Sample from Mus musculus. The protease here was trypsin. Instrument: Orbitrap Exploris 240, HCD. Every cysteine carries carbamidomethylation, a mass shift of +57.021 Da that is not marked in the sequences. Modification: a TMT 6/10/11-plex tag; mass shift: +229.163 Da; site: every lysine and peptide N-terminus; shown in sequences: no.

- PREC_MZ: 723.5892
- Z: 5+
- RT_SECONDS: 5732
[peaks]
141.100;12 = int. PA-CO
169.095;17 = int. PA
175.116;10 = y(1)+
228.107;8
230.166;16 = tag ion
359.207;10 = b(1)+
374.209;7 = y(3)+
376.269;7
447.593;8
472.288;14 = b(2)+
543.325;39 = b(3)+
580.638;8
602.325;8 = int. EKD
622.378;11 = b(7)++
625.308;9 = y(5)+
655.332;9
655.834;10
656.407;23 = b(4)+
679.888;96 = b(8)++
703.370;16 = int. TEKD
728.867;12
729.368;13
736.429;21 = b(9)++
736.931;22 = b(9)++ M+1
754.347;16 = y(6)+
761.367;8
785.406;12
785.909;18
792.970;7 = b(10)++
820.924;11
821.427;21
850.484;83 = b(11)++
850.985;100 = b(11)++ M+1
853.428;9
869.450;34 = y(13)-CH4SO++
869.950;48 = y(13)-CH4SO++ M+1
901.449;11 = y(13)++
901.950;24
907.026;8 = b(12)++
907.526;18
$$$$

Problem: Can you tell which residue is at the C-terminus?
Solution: Residue: arginine (R).

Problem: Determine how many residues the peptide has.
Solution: 25 residues.

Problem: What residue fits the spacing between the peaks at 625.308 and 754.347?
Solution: A residue mass of 129.043, that of glutamate (E), matches the observed gap of 129.039.

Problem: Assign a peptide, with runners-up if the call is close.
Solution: ELALTEKDIIDLPALFKM[Oxidation]DENHQAR 90%

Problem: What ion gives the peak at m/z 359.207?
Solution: The peak at m/z 359.207 belongs to b(1)+, i.e. the first residue (E), charge 1+.

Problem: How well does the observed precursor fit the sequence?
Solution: The m/z calculates to 723.6032, so the error is -19.3 ppm.